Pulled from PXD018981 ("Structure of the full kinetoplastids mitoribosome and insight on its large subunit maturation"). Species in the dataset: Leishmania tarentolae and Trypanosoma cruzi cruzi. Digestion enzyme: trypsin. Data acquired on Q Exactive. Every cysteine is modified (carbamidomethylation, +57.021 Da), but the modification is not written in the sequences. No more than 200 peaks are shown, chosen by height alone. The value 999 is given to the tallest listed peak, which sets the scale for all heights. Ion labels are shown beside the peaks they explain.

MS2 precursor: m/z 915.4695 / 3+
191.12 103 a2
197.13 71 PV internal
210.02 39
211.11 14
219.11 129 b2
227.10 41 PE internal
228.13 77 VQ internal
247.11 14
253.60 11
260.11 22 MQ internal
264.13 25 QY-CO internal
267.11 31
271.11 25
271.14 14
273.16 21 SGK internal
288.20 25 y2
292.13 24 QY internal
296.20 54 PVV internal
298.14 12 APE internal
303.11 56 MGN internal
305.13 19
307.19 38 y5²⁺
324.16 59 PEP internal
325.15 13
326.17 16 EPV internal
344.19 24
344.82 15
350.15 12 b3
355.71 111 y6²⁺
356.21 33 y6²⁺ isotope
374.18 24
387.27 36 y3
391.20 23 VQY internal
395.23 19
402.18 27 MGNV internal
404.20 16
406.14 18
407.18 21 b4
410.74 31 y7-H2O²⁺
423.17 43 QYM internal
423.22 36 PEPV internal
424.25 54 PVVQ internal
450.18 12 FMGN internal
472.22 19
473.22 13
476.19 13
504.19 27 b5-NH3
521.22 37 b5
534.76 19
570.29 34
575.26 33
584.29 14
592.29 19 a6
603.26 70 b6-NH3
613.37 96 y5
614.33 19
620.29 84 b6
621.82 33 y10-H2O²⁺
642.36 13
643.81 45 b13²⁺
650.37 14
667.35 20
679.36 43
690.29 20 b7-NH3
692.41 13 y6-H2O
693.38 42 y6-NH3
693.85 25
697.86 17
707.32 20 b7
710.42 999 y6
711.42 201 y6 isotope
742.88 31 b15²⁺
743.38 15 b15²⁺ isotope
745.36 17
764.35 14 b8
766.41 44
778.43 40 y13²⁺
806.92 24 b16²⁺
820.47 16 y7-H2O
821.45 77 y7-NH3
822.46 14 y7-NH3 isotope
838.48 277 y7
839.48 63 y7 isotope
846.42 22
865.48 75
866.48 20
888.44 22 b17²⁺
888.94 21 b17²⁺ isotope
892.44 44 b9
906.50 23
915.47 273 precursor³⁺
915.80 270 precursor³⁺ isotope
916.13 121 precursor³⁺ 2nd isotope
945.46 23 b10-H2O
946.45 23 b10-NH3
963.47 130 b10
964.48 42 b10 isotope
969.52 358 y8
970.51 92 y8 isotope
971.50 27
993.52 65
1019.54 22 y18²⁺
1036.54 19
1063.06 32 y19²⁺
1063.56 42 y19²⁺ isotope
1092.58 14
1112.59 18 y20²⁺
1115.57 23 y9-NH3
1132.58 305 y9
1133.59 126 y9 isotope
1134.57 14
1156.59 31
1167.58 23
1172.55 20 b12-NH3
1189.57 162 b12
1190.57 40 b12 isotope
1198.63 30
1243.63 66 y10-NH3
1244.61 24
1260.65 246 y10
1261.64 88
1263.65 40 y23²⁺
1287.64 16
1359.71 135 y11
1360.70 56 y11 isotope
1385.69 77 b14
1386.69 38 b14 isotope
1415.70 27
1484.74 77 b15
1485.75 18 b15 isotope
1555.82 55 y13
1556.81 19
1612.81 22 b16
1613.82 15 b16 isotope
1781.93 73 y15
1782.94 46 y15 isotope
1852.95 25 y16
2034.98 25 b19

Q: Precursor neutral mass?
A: Using (m/z − 1.00728) × 3, the mass is 2743.387 Da.

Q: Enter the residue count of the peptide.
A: 25 residues long.

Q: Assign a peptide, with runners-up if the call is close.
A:
1. AFMGNVSGKAPEPVVQYMQPPEVLR, probability 99%